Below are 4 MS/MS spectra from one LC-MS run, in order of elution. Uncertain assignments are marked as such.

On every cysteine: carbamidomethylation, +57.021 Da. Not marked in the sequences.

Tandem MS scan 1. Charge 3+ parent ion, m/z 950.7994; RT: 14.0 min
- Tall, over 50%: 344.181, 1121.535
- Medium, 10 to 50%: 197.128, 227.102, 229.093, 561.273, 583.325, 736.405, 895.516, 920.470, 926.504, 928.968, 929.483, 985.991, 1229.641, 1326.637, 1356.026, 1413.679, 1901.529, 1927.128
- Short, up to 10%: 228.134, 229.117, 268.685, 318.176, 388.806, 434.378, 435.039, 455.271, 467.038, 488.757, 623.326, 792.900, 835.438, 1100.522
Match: INPNDLPDFDALISGFPCQAFSINGK
Probability correct: 0.60
Assignments:
y10: 1121.535
y10(2+): 561.273
y7: 736.405
b2: 228.134
y3: 318.176

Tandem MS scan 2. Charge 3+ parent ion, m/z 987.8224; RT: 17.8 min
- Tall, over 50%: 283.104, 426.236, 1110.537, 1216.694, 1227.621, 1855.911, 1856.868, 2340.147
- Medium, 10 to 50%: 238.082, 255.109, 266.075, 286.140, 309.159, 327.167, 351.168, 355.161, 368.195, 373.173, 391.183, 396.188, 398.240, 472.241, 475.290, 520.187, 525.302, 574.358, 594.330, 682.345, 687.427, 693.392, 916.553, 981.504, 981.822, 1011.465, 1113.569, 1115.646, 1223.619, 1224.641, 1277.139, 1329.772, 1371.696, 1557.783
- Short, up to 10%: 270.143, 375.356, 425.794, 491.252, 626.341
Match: QWAKDSLNTYRPNMFQVM[Oxidation]LNIGYR
Probability correct: 0.70
Assignments:
b19: 2340.147
b20(2+): 1227.621
y8: 981.504
b8(2+): 472.241
b13-NH3: 1557.783
int(LNIG): 398.240
precursor-H2O(3+): 981.822
y20(2+): 1224.641
b11(2+): 682.345
y8(2+): 491.252

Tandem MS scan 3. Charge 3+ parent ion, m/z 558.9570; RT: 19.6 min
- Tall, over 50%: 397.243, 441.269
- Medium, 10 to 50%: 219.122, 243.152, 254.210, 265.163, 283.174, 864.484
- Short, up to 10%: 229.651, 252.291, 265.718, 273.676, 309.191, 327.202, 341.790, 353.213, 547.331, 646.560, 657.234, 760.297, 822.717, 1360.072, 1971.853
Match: unassigned

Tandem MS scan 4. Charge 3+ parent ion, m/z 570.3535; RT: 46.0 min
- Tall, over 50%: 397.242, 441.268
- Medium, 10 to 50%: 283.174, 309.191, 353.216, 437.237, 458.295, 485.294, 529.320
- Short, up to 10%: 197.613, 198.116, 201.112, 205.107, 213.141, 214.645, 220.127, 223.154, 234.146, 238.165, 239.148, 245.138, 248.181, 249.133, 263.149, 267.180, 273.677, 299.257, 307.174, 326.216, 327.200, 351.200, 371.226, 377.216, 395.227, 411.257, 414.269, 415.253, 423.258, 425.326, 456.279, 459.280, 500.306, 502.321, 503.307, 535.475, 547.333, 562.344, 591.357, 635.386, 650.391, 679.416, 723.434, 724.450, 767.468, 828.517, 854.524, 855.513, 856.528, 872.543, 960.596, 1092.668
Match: not identified

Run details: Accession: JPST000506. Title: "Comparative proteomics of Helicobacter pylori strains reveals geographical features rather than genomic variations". The sample: organism: Helicobacter pylori. Cleavage enzyme: trypsin.